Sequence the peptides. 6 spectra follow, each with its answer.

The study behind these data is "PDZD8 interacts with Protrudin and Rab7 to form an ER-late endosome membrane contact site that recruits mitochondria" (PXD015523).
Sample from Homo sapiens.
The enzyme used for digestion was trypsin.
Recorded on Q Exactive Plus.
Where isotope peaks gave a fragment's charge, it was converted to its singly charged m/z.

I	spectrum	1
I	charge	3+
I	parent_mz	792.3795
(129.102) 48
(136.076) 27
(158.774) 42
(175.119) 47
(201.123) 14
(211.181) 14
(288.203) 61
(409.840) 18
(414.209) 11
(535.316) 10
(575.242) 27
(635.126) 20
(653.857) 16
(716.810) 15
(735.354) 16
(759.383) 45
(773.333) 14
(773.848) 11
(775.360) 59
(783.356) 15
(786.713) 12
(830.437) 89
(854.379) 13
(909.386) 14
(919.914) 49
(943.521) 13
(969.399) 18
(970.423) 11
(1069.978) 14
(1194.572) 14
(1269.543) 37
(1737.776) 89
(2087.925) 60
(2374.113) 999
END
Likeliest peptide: GYRQDAYDGKDYIALNEDLR - 90%
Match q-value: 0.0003
Species: Homo sapiens
Measured neutral mass: 2374.117 Da
Peaks accounted for:
- 136.08: imm(Y)
- 175.12: y1
- 288.20: y2
- 716.81: b12(2+)
- 830.44: y7
- 854.38: b7
- 943.52: y8
- 969.40: b8
- 1269.54: b11
- 2087.93: b18

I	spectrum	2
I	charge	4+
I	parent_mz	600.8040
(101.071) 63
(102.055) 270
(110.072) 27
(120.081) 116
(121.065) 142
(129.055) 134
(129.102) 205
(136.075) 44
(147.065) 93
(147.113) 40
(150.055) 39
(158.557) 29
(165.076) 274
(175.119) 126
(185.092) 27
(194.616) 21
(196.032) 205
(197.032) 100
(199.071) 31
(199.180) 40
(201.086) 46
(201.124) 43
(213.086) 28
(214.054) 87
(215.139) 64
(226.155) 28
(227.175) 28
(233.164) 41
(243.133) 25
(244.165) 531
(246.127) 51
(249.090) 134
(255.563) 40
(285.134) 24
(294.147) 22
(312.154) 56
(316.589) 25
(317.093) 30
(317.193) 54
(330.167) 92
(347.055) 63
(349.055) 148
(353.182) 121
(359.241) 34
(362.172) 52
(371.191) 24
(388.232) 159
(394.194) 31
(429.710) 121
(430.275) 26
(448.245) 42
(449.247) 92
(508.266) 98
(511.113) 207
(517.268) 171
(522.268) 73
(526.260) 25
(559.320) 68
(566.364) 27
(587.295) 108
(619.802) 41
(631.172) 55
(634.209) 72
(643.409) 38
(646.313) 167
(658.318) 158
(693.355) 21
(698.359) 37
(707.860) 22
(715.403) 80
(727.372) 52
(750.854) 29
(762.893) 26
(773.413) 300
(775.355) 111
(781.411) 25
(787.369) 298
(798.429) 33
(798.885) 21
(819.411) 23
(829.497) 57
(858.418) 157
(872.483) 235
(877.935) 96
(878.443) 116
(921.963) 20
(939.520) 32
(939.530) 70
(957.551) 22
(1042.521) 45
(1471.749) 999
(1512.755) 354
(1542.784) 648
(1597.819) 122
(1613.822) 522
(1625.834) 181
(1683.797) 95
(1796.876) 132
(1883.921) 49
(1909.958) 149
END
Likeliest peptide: VRAMEAEAAGLREQLEEEAAAR - 99%
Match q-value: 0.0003
Species: Homo sapiens
Measured neutral mass: 2399.187 Da
Peaks accounted for:
- 101.07: imm(Q)
- 102.06: imm(E)
- 120.08: b2-NH3(2+)
- 175.12: y1
- 194.62: y4(2+)
- 201.09: int EA
- 215.14: int LE-CO
- 243.13: int LE
- 294.15: b5(2+)
- 317.19: y3
- 353.18: int EQL-H2O
- 371.19: int EQL
- 388.23: y4
- 394.19: b7(2+)
- 429.71: b8(2+)
- 517.27: y5
- 587.30: b5
- 646.31: y6
- 707.86: y12(2+)
- 727.37: y13-H2O(2+)
- 762.89: y14-H2O(2+)
- 775.36: y7
- 787.37: b7
- 858.42: b8
- 877.94: b16(2+)
- 878.44: b16(2+) M+1
- 1042.52: b19(2+)
- 1471.75: y13
- 1512.76: b14
- 1542.78: y14
- 1613.82: y15
- 1625.83: b15
- 1796.88: y17-NH3
- 1883.92: b17

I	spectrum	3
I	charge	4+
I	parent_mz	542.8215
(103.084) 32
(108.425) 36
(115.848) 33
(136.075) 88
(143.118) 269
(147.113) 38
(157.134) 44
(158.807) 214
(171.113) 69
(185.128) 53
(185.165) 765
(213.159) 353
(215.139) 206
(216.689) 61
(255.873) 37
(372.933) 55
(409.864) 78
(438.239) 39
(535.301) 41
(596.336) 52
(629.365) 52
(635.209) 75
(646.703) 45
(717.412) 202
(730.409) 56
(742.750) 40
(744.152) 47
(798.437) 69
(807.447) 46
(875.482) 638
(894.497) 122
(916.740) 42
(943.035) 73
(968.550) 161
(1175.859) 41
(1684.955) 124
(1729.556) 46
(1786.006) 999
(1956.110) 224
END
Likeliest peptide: VLAVTAIRENLISALEEAKK - 90%
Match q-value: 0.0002
Species: Homo sapiens
Measured neutral mass: 2167.257 Da
Peaks accounted for:
- 143.12: int AV-CO
- 147.11: y1
- 157.13: int LA-CO
- 171.11: int AV
- 185.13: int LA
- 185.17: a2
- 213.16: b2
- 438.24: y8(2+)
- 717.41: y6
- 875.48: y8
- 943.04: y17(2+)
- 1684.96: y15
- 1786.01: y16
- 1956.11: y18

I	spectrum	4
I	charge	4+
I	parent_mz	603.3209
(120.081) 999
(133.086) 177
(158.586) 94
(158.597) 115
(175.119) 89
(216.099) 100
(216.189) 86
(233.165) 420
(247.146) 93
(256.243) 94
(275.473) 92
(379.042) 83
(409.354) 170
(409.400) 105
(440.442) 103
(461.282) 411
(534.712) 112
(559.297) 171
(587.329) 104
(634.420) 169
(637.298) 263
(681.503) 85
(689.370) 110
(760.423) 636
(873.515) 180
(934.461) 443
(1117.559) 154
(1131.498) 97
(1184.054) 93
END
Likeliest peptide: VAEEHAPSIVFIDEIDAIGTKR - 90%
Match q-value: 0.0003
Species: Homo sapiens
Measured neutral mass: 2409.254 Da
Peaks accounted for:
- 120.08: imm(F)
- 175.12: y1
- 247.15: int VF
- 461.28: y4
- 559.30: y10(2+)
- 637.30: b6
- 689.37: y12(2+)
- 760.42: y7
- 873.52: y8
- 934.46: b9

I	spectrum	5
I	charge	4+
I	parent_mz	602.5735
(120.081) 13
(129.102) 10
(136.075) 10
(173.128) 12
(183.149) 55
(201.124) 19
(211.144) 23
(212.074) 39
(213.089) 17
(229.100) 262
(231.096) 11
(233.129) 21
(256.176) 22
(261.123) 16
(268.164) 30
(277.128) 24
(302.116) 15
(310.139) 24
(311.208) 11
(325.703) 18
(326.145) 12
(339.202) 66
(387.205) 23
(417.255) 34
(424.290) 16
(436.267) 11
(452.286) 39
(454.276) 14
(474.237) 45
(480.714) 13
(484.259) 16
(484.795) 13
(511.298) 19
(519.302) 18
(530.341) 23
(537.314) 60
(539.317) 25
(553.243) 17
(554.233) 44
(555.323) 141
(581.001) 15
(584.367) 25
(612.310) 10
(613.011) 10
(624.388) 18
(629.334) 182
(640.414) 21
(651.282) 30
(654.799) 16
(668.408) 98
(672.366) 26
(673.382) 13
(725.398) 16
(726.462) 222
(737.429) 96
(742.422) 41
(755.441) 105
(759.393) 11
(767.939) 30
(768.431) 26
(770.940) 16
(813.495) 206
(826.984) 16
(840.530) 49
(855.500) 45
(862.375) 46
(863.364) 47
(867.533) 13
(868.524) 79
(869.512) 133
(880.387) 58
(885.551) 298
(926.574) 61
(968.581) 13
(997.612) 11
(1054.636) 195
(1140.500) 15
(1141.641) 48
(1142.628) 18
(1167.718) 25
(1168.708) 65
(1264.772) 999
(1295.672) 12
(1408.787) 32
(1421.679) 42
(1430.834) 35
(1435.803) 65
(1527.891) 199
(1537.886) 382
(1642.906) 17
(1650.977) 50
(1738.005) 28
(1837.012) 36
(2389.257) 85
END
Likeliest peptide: QNGRDPPDPYVSLLLLPDKNR - 99%
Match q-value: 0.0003
Species: Homo sapiens
Measured neutral mass: 2406.265 Da
Peaks accounted for:
- 136.08: imm(Y)
- 277.13: b5-H2O(2+)
- 310.14: int DPP
- 326.15: b6-NH3(2+)
- 417.26: y3
- 480.71: b9-NH3(2+)
- 484.80: y8(2+)
- 553.24: b5-H2O
- 554.23: b5-NH3
- 612.31: y5-NH3
- 613.01: y16(3+)
- 629.33: y5
- 651.28: b6-NH3
- 654.80: b12-H2O(2+)
- 725.40: y6-NH3
- 742.42: y6
- 755.44: y13-H2O(2+)
- 855.50: y7
- 862.38: b8-H2O
- 863.36: b8-NH3
- 880.39: b8
- 968.58: y8
- 1140.50: b10
- 1168.71: y10
- 1421.68: b13-H2O
- 1430.83: y12
- 1527.89: y13
- 1642.91: y14
- 1837.01: y16

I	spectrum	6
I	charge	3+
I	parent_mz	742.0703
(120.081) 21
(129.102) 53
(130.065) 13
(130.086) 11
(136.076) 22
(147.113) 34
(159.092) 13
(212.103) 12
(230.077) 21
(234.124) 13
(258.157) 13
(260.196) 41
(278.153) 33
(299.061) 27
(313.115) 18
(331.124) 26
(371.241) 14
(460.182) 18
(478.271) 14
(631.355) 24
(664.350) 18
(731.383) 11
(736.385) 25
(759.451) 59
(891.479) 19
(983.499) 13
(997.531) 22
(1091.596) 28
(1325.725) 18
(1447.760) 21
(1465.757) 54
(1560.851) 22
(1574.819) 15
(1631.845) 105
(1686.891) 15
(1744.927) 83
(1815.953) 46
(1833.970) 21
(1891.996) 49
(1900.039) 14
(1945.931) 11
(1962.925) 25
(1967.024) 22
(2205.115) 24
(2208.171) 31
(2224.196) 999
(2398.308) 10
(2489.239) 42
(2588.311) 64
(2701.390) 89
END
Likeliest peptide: TRIPYKPNYSLNLWSIMK - 99%
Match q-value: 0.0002
Species: Homo sapiens
Measured neutral mass: 2223.189 Da
Peaks accounted for:
- 129.10: y1-H2O
- 130.09: y1-NH3
- 136.08: imm(Y)
- 147.11: y1
- 159.09: imm(W)
- 258.16: b2
- 278.15: y2
- 371.24: b3
- 478.27: y4
- 631.36: b5
- 664.35: y5
- 736.39: parent-NH3(3+)
- 759.45: b6
- 891.48: y7
- 1091.60: y9
- 1447.76: b12
- 1465.76: y12
- 1560.85: b13
- 1815.95: b15-H2O
- 1833.97: b15
- 1967.02: y16
- 2224.20: parent